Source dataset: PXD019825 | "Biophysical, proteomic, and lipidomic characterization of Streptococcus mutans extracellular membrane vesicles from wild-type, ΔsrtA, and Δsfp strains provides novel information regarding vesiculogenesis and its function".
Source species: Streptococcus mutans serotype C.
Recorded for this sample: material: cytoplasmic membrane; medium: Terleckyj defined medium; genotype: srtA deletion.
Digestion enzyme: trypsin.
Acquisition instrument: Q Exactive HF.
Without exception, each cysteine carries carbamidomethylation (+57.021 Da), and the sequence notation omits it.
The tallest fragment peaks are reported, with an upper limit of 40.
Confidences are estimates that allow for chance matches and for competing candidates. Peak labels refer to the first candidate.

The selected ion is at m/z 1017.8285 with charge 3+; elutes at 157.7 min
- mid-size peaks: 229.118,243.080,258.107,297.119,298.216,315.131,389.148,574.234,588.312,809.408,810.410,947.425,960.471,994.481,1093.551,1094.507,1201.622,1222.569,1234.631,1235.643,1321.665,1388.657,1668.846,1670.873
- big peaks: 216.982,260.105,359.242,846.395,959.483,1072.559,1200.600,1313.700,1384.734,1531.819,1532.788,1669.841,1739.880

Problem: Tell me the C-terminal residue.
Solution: R = arginine.

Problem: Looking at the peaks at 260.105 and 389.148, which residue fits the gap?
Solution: The match is glutamate (E): gap 129.043, residue mass 129.043.

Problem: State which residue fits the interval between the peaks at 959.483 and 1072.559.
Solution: Gap 113.076: leucine or isoleucine (L/I), residue mass 113.084.

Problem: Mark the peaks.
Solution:
- 359.242: y(3)+
- 588.312: y(5)+
- 846.395: y(7)+
- 959.483: y(8)+
- 1072.559: y(9)+
- 1200.600: y(10)+
- 1313.700: y(11)+
- 1384.734: y(12)+
- 1531.819: y(13)+
- 1668.846: y(14)+
- 1739.880: y(15)+
- 260.105: b(2)+
- 389.148: b(3)+
- 574.234: b(5)+
- 243.080: b(2)-NH3+
- 229.118: int. DI
- 258.107: int. QE
- 297.119: int. ENA-H2O
- 315.131: int. ENA
- 1669.841: y(14)+ 13C

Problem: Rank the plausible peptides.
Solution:
#1 MQENAFEFSDIAHFAIQILEENDAIR: probable, 90%

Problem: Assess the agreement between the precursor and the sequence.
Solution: +6.3 ppm, based on a calculated m/z of 1017.8221.

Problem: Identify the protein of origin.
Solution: ATP-dependent helicase/nuclease subunit A (addA, Q8DT76), residues 375 to 400.

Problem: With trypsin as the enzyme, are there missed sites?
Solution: No site was missed.

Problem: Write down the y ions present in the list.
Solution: y3, y5, y7, y8, y9, y10, y11, y12, y13, y14 and y15.